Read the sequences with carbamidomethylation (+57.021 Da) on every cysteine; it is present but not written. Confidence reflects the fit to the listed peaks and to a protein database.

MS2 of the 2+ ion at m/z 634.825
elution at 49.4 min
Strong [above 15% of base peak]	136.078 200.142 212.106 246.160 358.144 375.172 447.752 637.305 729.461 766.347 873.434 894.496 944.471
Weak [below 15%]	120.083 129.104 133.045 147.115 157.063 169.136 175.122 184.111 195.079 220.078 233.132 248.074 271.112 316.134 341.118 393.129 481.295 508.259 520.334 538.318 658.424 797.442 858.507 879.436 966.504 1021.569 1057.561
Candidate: CSYEAAVDLIK
Estimated confidence: 99%
Modifications: only the fixed ones
Monoisotopic mass: 1267.6118 Da
Matched intensity: 27%
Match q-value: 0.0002
Source protein: tRNA dimethylallyltransferase (miaA, A0A2X0QGZ7)
Precursor neutral mass: 1267.635 Da
Order not fixed by the main ion series: C1-S2, A6-I10
Peak annotations: 129.104 [y1-H2O], 133.045 [a1], 136.078 [imm. Y], 147.115 [y1], 220.078 [a2], 248.074 [b2], 393.129 [b3-H2O], 658.424 [y6], 729.461 [y7], 858.507 [y8], 1021.569 [y9]
Apparently also in the isolation window: NPYPNYFVVR (2+, m/z 634.83): 175.122 [y1], 212.106 [b2], 375.172 [b3], 520.334 [y4], 797.442 [y6], 894.496 [y7], 1057.561 [y8]

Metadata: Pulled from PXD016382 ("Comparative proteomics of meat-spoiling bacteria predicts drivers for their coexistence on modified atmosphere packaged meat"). Sample details: material: bacterial cells; medium: meat simulation medium; time: exponential growth phase. Cleavage enzyme: trypsin. Fragmentation by HCD; spectra measured on Q Exactive HF-X.